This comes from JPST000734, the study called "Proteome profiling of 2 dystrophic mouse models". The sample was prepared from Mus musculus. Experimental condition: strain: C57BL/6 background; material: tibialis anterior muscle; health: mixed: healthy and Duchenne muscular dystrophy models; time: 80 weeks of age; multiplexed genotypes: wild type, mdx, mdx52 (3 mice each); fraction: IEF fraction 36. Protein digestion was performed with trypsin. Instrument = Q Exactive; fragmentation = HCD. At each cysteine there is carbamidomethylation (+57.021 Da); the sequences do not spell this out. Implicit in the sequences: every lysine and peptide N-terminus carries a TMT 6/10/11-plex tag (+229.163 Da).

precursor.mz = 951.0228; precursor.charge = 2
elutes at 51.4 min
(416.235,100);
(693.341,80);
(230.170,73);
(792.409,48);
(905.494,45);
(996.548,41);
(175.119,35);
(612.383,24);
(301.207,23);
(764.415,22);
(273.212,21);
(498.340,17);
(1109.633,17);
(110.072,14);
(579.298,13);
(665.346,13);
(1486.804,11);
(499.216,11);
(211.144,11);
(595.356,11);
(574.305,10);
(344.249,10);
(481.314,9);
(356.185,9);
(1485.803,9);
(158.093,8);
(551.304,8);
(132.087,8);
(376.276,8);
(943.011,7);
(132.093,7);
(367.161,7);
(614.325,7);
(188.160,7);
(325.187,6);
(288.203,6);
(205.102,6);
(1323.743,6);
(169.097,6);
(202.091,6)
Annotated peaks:
175.12  y1+ +R
288.20  y2+ +L
498.34  y4+ +PL
612.38  y5+ +N
996.55  y9+
1109.63  y10+ +L
1485.80  y13+ +YNV
301.21  b1+ +A
416.24  b2+ +D
579.30  b3+ +Y
693.34  b4+ +N
792.41  b5+ +V
905.49  b6+ +L
158.09  y1-NH3+
481.31  y4-NH3+
595.36  y5-NH3+
273.21  a1+
551.30  a3+
665.35  a4+
764.42  a5+
169.10  int(PA)
211.14  int(LP)
325.19  int(NPL)
499.22  int(PASEN)
230.17  whole tag
1486.80  y13+ iso1
Candidates:
* ADYNVLPASENPLLR [very strong, 99%]
Elemental formula: C82[13C]4H138N21[15N]O26
Calculated monoisotopic mass: 1900.0257 Da
Explained intensity: 86%
Bonds covered: 10 of 14